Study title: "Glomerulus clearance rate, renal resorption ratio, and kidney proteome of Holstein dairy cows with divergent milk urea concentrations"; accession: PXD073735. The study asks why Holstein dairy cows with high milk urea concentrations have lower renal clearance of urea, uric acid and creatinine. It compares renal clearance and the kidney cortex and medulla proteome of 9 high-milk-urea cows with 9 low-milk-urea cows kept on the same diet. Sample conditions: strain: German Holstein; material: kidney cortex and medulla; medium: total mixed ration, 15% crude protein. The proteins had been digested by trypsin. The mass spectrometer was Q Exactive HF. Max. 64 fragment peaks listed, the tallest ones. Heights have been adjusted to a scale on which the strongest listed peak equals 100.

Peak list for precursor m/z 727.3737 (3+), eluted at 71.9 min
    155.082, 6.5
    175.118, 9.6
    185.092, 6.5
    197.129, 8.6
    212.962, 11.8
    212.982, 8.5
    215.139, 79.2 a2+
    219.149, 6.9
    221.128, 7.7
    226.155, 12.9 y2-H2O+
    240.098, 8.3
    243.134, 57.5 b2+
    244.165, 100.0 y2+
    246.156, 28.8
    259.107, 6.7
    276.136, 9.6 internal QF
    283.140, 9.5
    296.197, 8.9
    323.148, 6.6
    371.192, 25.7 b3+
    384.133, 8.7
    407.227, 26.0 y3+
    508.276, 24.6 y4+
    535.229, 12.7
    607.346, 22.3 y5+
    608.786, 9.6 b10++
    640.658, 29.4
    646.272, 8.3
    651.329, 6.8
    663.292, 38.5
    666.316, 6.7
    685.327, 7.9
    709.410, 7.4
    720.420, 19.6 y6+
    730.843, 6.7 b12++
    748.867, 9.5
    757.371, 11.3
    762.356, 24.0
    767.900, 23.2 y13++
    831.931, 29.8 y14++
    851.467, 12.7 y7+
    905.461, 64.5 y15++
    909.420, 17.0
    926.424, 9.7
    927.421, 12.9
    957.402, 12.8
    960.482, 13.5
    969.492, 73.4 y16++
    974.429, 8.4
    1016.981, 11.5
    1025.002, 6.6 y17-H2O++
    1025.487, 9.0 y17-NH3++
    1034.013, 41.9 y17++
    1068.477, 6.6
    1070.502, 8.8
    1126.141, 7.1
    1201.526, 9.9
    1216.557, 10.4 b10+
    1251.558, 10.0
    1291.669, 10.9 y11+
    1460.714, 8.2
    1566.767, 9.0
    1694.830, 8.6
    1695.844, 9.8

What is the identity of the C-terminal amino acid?
K, that is, lysine.

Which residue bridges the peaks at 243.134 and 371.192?
Gap of 128.058 observed, consistent with residue mass 128.059 for glutamine (Q).

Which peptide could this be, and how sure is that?
1. IEQFQSRPDDIMIVTYPK (confidence 99%)
Probable co-eluting peptide: GPQLFHMDPSGTFVQC[Propionamide]DAR, charge 3, m/z 726.33; its peaks: 155.082 (b2+), 175.118 (y1+), 246.156 (y2+), 283.140 (b3+), 535.229 (y4+), 663.292 (y5+), 762.356 (y6+), 909.420 (y7+), 926.424 (b8+)